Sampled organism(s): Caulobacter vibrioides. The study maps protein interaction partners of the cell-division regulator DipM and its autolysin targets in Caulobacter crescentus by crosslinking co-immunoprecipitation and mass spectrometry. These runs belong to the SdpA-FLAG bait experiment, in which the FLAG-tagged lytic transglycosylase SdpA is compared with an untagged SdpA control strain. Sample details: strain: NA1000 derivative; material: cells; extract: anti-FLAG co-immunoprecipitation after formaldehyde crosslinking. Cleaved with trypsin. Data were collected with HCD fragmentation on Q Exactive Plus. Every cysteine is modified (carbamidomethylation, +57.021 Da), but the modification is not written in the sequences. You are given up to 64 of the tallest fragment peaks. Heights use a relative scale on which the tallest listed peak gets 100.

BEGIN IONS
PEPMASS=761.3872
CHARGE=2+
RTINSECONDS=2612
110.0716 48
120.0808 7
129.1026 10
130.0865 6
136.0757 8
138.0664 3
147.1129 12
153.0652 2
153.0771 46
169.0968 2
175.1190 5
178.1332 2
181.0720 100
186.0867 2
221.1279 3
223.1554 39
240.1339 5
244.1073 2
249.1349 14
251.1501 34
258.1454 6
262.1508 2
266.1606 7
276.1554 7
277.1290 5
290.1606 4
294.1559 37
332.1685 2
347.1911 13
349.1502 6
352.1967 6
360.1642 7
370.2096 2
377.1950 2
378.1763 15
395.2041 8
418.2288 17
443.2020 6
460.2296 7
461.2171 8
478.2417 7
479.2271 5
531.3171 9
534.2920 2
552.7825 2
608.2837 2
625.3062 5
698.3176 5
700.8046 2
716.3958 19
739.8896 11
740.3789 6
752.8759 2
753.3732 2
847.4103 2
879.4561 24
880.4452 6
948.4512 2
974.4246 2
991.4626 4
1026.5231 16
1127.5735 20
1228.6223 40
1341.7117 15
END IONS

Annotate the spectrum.
110.0716	imm. H
120.0808	imm. F
129.1026	y1-H2O
130.0865	y1-NH3
136.0757	imm. Y
147.1129	y1
153.0771	a1
181.0720	b1
186.0867	GQ internal
258.1454	y2-H2O
266.1606	a2
276.1554	y2
294.1559	b2
347.1911	y3
349.1502	YGQ internal
370.2096	GQLA internal
377.1950	b3-H2O
395.2041	b3
418.2288	y4
478.2417	b4-H2O
531.3171	y5
552.7825	b9++
625.3062	b5-H2O
716.3958	y7
752.8759	precursor-NH3++
753.3732	precursor-NH3++ 13C
879.4561	y8
991.4626	b8
1026.5231	y9
1127.5735	y10
1228.6223	y11
1341.7117	y12

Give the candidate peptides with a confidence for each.
(carb)-HITTFYGQLAAEK (confidence 0.85) / something else (confidence 0.15)

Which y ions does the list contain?
y1, y2, y3, y4, y5, y7, y8, y9, y10, y11 and y12.